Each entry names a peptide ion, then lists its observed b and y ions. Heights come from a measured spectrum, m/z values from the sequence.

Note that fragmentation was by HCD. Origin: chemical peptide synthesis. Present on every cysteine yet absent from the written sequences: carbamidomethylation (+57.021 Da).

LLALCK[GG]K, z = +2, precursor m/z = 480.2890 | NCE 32
147.113  14 <y1> | 227.175  34 <b2> | 298.213  13 <b3> | 331.686  2 <y4++> | 367.205  16 <y5++> | 389.251  17 <y2> |
423.747  3 <y6++> | 549.281  40 <y3> | 662.365  28 <y4> | 733.403  100 <y5> | 846.487  19 <y6>

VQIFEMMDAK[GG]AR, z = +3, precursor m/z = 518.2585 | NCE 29
175.119  9 <y1> | 228.134  59 <b2> | 246.156  19 <y2> | 280.169  6 <y4++> | 337.683  3 <y5++> | 341.218  13 <b3> |
403.203  7 <y6++> | 468.723  8 <y7++> | 488.294  29 <y3> | 533.244  4 <y8++> | 559.331  47 <y4> | 606.779  11 <y9++> |
617.329  16 <b5> | 663.321  6 <y10++> | 674.358  100 <y5> | 748.370  13 <b6> | 805.398  57 <y6> | 879.410  2 <b7> |
936.439  39 <y7> | 994.437  2 <b8> | 1065.474  28 <b9> | 1212.550  11 <y9>

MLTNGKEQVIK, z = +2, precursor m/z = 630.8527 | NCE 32
147.113  62 <y1> | 245.132  69 <b2> | 260.197  44 <y2> | 346.180  19 <b3> | 458.267  12 <y8++> | 508.790  88 <y9++> |
517.244  6 <b5> | 565.332  44 <y10++> | 616.366  19 <y5> | 801.483  31 <y7> | 902.440  12 <b8> | 915.526  50 <y8> |
1001.508  25 <b9> | 1016.573  100 <y9> | 1114.593  12 <b10> | 1129.658  12 <y10>